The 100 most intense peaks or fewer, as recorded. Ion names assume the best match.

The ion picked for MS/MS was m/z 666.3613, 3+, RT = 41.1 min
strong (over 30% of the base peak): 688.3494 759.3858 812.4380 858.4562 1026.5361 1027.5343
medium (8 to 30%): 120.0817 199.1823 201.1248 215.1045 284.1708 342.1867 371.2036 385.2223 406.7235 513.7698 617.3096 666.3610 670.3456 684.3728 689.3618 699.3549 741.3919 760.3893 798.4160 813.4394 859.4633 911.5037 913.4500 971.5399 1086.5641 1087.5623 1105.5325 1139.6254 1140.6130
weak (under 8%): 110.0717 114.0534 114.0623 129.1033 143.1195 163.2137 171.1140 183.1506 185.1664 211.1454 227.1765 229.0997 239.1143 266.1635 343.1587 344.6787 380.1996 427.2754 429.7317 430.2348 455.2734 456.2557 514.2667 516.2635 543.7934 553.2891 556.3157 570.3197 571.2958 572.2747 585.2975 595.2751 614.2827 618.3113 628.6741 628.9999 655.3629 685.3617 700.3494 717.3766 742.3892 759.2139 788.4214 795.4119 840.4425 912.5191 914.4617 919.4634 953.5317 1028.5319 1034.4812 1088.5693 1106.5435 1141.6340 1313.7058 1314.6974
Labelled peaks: {"110.0717": "imm H", "129.1033": "y1-H2O", "143.1195": "int. AV-CO", "171.1140": "int. AV", "183.1506": "a2", "211.1454": "b2", "215.1045": "int. VD", "229.0997": "int. PM", "239.1143": "int. TH", "266.1635": "y2-H2O", "284.1708": "y2", "342.1867": "b3", "344.6787": "y6++", "380.1996": "y7++", "385.2223": "y3", "427.2754": "a4", "429.7317": "y8++", "430.2348": "y8++ 13C", "455.2734": "b4", "516.2635": "y4", "543.7934": "y10++", "556.3157": "b5", "571.2958": "int. PMLTQ", "617.3096": "y5", "618.3113": "y5 13C", "666.3610": "prec+++", "670.3456": "y6-H2O", "684.3728": "b6", "688.3494": "y6", "741.3919": "b7", "742.3892": "b7 13C", "759.3858": "y7", "760.3893": "y7 13C", "795.4119": "b8-NH3", "812.4380": "b8", "813.4394": "b8 13C", "840.4425": "y8-H2O", "858.4562": "y8", "859.4633": "y8 13C", "911.5037": "b9", "953.5317": "y9-H2O", "971.5399": "y9", "1026.5361": "b10", "1027.5343": "b10 13C", "1028.5319": "b10 13C2", "1086.5641": "y10", "1087.5623": "y10 13C", "1088.5693": "y10 13C2", "1139.6254": "b11", "1313.7058": "y13"}
Suggested sequence: IPMLTQGAVDIVAATMTHK
P(correct): 0.65
Next best: PIMLTQGAVDIVAATMTHK 0.35
Measured neutral mass: 1996.062 Da

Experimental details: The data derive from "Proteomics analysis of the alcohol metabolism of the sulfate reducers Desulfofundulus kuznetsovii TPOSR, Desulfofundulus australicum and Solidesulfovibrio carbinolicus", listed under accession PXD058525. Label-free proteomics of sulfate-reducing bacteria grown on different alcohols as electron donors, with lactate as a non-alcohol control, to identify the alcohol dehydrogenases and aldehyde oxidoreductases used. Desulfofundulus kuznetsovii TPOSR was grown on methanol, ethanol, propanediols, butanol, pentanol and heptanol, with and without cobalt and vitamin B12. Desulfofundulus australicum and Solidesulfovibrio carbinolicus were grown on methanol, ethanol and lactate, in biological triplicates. Sample conditions: material: cells; genotype: wild type; treatment: electron donor: ethanol; dose: 20 mM; medium: sulfate basal medium with cobalt and vitamin B12; time: mid-exponential phase. Enzyme: trypsin. Run on Orbitrap Exploris 480, fragmented with HCD.